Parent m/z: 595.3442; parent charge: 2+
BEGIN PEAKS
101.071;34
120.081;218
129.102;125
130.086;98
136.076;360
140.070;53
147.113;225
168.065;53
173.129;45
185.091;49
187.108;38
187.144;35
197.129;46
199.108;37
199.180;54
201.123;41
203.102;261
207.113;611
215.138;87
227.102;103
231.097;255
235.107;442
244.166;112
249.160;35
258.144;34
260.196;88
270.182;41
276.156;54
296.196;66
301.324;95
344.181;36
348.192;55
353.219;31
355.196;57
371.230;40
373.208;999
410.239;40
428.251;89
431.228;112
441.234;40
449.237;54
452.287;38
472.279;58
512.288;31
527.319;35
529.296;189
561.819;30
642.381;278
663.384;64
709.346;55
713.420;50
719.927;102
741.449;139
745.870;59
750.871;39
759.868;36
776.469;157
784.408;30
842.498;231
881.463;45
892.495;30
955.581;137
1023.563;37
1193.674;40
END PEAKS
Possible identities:
1. AYLTVLGVPEK - very strong
Calculated mass: 1188.6754 Da | Precursor mass error: -1.3 ppm | Share of listed intensity explained: 65% | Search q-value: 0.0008 | Source protein: Cell adhesion molecule 2 (Cadm2, Q8BLQ9) | Position in protein: 116-126 | Organism: Mus musculus | Precursor neutral mass: 1188.674 Da | Order not fixed by the main ion series: A1-Y2
Assignments:
BEGIN PEAKS
101.071;34 n/a
120.081;218 n/a
129.102;125 y1-H2O
130.086;98 y1-NH3
136.076;360 imm Y
140.070;53 n/a
147.113;225 y1
168.065;53 n/a
173.129;45 internal TV-CO
185.091;49 n/a
187.108;38 n/a
187.144;35 internal LT-CO
197.129;46 internal VP
199.108;37 internal PE-CO
199.180;54 n/a
201.123;41 internal TV
203.102;261 n/a
207.113;611 a2
215.138;87 internal LT
227.102;103 internal PE
231.097;255 n/a
235.107;442 b2
244.166;112 n/a
249.160;35 n/a
258.144;34 y2-H2O
260.196;88 n/a
270.182;41 internal VLG
276.156;54 y2
296.196;66 n/a
301.324;95 n/a
344.181;36 n/a
348.192;55 b3
353.219;31 n/a
355.196;57 y3-H2O
371.230;40 y7++
373.208;999 y3
410.239;40 n/a
428.251;89 n/a
431.228;112 b4-H2O
441.234;40 n/a
449.237;54 b4
452.287;38 n/a
472.279;58 y4
512.288;31 n/a
527.319;35 n/a
529.296;189 y5
561.819;30 n/a
642.381;278 y6
663.384;64 n/a
709.346;55 n/a
713.420;50 n/a
719.927;102 n/a
741.449;139 y7
745.870;59 n/a
750.871;39 n/a
759.868;36 n/a
776.469;157 n/a
784.408;30 n/a
842.498;231 y8
881.463;45 n/a
892.495;30 n/a
955.581;137 y9
1023.563;37 n/a
1193.674;40 n/a
END PEAKS

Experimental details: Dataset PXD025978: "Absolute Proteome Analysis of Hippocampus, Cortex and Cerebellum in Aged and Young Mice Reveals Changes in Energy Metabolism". Sample: Mus musculus. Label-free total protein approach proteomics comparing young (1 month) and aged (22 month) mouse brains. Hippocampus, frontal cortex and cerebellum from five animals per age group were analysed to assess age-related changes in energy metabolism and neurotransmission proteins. Sample details: strain: C57BL/10J; extract: SDS lysate, MED FASP LysC and trypsin digest. Digestion of the proteins employed trypsin. Mass spectrometer Q Exactive HF, fragmentation HCD.